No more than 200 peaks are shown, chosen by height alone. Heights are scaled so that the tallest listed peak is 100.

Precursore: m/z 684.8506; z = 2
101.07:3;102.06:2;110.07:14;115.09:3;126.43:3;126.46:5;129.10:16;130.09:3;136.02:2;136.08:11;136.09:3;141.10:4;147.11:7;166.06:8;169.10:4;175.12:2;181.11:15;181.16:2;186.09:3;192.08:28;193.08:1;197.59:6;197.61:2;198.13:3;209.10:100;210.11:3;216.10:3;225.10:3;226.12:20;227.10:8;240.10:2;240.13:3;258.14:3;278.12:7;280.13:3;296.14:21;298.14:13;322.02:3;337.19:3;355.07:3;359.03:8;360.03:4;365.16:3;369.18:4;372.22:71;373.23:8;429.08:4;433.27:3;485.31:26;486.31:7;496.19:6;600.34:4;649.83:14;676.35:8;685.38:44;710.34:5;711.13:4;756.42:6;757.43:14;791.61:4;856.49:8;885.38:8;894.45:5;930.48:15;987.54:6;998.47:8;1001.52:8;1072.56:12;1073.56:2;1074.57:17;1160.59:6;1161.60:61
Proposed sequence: AHSSMVGVDLPQK
Estimated probability: 0.99
Not ruled out: none
PTMs: none; Chemical formula: C58H97N17O19S; Calculated mass: 1367.6867 Da; Mass error: -0.1 ppm; Bonds covered: 7 of 12; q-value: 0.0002; From protein: Phosphoglycerate kinase (SMACR_03048, A0A8S8ZW14); Location: 172-184; Organism: Sordaria macrospora; Precursor neutral mass: 1367.687 Da; Residues the ladder does not order: A1-H2, S4-V6, G7-V8, P11-Q12
Peaks accounted for:
101.07 Imm-Q
110.07 Imm-H
129.10 y1-H2O
130.09 y1-NH3
147.11 y1
181.11 a2
198.13 int. PQ-CO
209.10 b2
210.11 b2 isotope
226.12 int. PQ
258.14 y2-NH3
278.12 b3-H2O
296.14 b3
298.14 b6-H2O^2+
365.16 b4-H2O
372.22 y3
373.23 y3 isotope
485.31 y4
486.31 y4 isotope
496.19 b5-H2O
600.34 y5
756.42 y7
1160.59 y11

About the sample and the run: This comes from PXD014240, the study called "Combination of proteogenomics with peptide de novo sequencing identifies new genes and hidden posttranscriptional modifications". The sample originates from Sordaria macrospora. Sample conditions: strain: R19027 (wild type); genotype: wild type; genome: PRJNA391581; material: mycelium; time: 7 days; medium: BMM liquid medium; method: trypsin digestion, pH 8. The proteins had been digested by trypsin.